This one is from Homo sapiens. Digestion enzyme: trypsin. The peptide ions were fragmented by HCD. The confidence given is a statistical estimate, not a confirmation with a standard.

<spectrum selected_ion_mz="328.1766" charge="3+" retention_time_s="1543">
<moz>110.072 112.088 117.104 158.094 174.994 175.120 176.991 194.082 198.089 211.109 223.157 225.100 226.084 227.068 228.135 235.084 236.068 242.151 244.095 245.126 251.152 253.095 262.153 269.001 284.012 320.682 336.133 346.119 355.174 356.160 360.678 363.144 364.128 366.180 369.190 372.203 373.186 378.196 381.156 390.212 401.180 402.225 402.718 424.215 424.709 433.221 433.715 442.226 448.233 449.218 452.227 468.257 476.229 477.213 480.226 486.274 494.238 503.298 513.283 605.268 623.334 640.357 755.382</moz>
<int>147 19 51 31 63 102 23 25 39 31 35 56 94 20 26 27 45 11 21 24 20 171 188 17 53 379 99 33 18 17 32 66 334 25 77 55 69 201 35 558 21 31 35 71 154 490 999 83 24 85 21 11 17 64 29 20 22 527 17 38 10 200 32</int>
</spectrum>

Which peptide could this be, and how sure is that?
VQDHIQSR
Assignment confidence: 99%

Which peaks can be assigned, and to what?
110.072 [imm. H]; 112.088 [imm. R-NH3]; 158.094 [y1-NH3]; 175.120 [y1]; 211.109 [b2-NH3]; 223.157 [internal-HI-CO]; 225.100 [internal-DH-CO]; 228.135 [b2]; 242.151 [internal-IQ]; 244.095 [internal-QD]; 245.126 [y2-NH3]; 251.152 [internal-HI]; 253.095 [internal-DH]; 262.153 [y2]; 320.682 [y5^2]; 366.180 [internal-DHI]; 369.190 [y6-H2O^2]; 372.203 [y3-H2O]; 373.186 [y3-NH3]; 378.196 [y6^2]; 381.156 [internal-QDH]; 390.212 [y3]; 433.221 [y7-H2O^2]; 433.715 [y7-NH3^2]; 442.226 [y7^2]; 452.227 [a4]; 480.226 [b4]; 486.274 [y4-NH3]; 494.238 [internal-QDHI]; 503.298 [y4]; 623.334 [y5-NH3]; 640.357 [y5]; 755.382 [y6]

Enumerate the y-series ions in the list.
y1, y2, y3, y4, y5, y6 and y7.

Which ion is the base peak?
m/z 433.715 is due to y7-NH3^2, that is, the last 7 residues (QDHIQSR), charge 2+ after loss of ammonia.

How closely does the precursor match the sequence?
Referenced to the computed m/z of 328.1737, the error is +8.9 ppm.